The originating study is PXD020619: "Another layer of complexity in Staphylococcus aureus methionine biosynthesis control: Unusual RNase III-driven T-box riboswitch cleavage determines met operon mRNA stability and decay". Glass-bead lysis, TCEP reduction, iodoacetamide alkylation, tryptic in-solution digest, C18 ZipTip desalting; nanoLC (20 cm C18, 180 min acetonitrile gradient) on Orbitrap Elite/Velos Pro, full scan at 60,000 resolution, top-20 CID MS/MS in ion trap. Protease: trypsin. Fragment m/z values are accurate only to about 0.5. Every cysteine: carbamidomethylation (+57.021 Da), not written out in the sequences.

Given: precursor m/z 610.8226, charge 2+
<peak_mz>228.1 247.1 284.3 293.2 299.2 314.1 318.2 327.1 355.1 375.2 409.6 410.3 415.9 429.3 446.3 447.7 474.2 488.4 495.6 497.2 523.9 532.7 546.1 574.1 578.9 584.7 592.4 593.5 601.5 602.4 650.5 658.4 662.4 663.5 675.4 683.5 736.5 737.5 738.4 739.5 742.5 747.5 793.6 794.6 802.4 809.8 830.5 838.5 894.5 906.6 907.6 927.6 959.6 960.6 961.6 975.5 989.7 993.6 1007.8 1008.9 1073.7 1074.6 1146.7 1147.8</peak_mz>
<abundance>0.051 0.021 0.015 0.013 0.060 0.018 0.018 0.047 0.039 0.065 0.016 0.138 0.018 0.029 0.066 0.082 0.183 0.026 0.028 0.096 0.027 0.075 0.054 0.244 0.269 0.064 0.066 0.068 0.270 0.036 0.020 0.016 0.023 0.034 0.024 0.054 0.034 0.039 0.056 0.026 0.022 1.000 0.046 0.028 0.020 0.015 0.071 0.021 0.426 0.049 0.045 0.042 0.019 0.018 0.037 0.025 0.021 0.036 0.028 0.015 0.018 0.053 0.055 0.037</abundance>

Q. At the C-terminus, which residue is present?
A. Lysine (K).

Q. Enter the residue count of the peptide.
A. Peptide length = 12 residues.

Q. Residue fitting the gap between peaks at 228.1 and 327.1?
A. The observed gap, 99.0, agrees with the residue mass of valine (V), 99.1.

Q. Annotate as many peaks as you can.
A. [(650.5, "y6"), (747.5, "y7"), (894.5, "y8"), (447.7, "y8^2"), (993.6, "y9"), (497.2, "y9^2"), (228.1, "b3"), (327.1, "b4"), (474.2, "b5"), (658.4, "b7"), (1074.6, "b11"), (975.5, "y9-H2O"), (299.2, "a4"), (446.3, "a5"), (601.5, "prec-H2O^2")]

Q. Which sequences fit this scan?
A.
- VGAVM[Oxidation]PSGM[Oxidation]VIK 0.99

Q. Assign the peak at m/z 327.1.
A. For m/z 327.1, the assignment is b4: the first 4 residues (VGAV), charge 1+.

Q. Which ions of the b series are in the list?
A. b3, b4, b5, b7 and b11.

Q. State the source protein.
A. Uncharacterized protein (NWMN_1635, A0A0H3KDC8), residues 142 to 153.

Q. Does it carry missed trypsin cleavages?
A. No missed cleavages.